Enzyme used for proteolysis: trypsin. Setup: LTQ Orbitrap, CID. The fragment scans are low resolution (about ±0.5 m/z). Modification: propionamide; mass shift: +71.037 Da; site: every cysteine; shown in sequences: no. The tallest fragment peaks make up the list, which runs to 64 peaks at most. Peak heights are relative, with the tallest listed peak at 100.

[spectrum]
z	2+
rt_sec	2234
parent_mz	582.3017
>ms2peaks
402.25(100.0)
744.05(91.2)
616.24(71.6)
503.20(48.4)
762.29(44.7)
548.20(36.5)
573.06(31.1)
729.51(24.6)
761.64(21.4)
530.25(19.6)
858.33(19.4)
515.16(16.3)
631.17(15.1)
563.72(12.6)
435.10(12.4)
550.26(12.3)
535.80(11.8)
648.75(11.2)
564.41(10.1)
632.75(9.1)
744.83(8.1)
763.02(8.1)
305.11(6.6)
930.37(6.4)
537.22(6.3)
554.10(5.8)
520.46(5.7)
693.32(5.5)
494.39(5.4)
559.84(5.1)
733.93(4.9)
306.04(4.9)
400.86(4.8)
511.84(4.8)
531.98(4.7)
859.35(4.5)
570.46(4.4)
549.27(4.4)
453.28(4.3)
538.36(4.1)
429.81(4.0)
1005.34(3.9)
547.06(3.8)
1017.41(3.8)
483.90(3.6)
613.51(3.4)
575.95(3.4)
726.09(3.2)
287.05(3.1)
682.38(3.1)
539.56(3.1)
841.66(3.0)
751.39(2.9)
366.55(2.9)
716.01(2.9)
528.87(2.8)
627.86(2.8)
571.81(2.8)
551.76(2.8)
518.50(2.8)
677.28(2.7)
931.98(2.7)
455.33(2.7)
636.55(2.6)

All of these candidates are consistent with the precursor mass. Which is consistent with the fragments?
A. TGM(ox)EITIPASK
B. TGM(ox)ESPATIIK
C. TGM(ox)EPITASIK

(A)

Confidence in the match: secure
Peak labels:
305.11: y3
402.25: y4
435.10: b4
503.20: y9^2+
515.16: y5
530.25: b5-H2O
548.20: b5
549.27: b5 13C
573.06: prec-H2O^2+
616.24: y6
631.17: b6-H2O
729.51: y7
762.29: b7
858.33: y8
930.37: b9
1017.41: b10